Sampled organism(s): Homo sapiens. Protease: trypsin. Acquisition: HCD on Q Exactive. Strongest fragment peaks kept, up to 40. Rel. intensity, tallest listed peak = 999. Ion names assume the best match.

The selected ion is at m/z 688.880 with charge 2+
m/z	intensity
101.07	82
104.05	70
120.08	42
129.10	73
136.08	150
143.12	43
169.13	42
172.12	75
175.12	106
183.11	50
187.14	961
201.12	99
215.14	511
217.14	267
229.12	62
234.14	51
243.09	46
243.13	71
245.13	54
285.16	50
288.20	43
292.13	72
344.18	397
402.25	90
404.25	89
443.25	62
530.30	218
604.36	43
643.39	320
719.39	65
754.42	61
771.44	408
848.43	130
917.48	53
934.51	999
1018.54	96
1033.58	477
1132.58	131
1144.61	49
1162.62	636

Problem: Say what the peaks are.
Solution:
y1 +R 175.12
y2 +L 288.20
y3 +N 402.25
y4 +Q 530.30
y5 +L 643.39
y6 +Q 771.44
y7 +Y 934.51
y8 +V 1033.58
y9 +E 1162.62
b2 +TL 215.14
b3 +E 344.18
b4 +V 443.25
y6-NH3 754.42
y7-NH3 917.48
y9-H2O 1144.61
a2 187.14
int. EV-CO 201.12
int. EV 229.12
int. LE 243.13
int. YQ 292.13
imm(Q) 101.07
imm(Y) 136.08

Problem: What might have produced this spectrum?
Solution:
1) TLEVYQLQNLR, probability 0.99
Likely co-fragmented peptide: MLNGLEDSIGLSK, charge 2, m/z 688.86; its peaks: y2 234.14, b2 245.13, y4 404.25, y6 604.36, y7 719.39, y8 848.43, y10 1018.54, y11 1132.58